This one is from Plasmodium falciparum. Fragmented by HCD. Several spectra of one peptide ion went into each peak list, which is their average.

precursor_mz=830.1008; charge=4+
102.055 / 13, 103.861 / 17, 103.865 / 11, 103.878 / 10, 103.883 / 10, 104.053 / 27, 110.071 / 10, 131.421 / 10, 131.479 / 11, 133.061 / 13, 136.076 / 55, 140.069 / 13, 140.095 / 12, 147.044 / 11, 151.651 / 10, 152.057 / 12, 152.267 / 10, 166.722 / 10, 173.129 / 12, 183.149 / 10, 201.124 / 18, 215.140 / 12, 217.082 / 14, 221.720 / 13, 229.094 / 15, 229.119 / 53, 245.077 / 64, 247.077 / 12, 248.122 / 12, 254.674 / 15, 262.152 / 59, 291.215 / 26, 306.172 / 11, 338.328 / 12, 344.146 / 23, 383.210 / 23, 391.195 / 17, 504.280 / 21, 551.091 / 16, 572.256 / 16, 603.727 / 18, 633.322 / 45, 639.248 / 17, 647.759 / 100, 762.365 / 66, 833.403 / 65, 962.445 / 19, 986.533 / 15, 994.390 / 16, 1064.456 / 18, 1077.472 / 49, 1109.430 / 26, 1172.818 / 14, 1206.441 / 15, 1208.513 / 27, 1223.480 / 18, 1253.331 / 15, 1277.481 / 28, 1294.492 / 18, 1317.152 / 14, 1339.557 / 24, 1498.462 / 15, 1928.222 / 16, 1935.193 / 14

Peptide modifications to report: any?
Yes; an iTRAQ 4-plex tag on the N-terminus.

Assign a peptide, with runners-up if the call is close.
1. [iTRAQ4plex]-YNNNNDDDNAIDIDEVMMDEAEELESR (confident)

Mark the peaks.
762.365 → y6
833.403 → y7
245.077 → int. DE
262.152 → y2
136.076 → Y immonium
229.119 → int. ID
1077.472 → y9
633.322 → y5
1208.513 → y10
104.053 → M immonium
1109.430 → b8
1339.557 → y11
344.146 → int. DID
504.280 → y4
962.445 → y8
1223.480 → b9
201.124 → int. ID-CO
391.195 → y3
229.094 → int. NN
1206.441 → b9-NH3
217.082 → int. ES
102.055 → E immonium
247.077 → int. MD

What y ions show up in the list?
y2, y3, y4, y5, y6, y7, y8, y9, y10 and y11.

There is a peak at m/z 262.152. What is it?
The annotation at m/z 262.152 is y2, which stands for the last 2 residues (SR), charge 1+.